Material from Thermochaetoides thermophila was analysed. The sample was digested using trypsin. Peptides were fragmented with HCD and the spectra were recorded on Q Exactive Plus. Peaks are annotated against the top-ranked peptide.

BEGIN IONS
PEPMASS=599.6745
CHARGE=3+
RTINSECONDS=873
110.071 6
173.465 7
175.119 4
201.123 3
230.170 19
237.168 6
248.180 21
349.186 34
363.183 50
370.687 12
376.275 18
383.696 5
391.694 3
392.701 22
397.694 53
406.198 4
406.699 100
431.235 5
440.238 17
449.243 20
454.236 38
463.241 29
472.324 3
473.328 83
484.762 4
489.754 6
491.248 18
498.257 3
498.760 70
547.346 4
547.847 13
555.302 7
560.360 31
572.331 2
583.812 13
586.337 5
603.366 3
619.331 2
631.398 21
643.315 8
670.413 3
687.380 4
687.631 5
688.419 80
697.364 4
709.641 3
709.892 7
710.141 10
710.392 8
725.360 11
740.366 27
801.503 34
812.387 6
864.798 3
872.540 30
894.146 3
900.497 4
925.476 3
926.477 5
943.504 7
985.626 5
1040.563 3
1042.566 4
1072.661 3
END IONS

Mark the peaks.
110.071 immonium H, 201.123 internal-SI, 230.170 tag ion, 237.168 y2++, 363.183 b4++, 376.275 y1+, 397.694 b5-H2O++, 406.699 b5++, 454.236 b6-H2O++, 463.241 b6++, 473.328 y2+, 489.754 b7-H2O++, 491.248 b2+, 498.760 b7++, 555.302 b8++, 560.360 y3+, 583.812 b9++, 619.331 b10++, 631.398 y4+, 670.413 y5-H2O+, 688.419 y5+, 697.364 a4+, 725.360 b4+, 801.503 y6+, 812.387 b5+, 872.540 y7+, 925.476 b6+, 985.626 y8+, 1072.661 y9+

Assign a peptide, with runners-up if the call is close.
[TMT6plex]-C[Carbamidomethyl]TPHSIALGASPK[TMT6plex] - 0.99

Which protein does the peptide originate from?
Acetyl-CoA hydrolase (CTHT_0015140, G0S1X1, Chaetomium thermophilum), residues 736 to 748.

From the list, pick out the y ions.
y1, y2, y3, y4, y5, y6, y7, y8 and y9.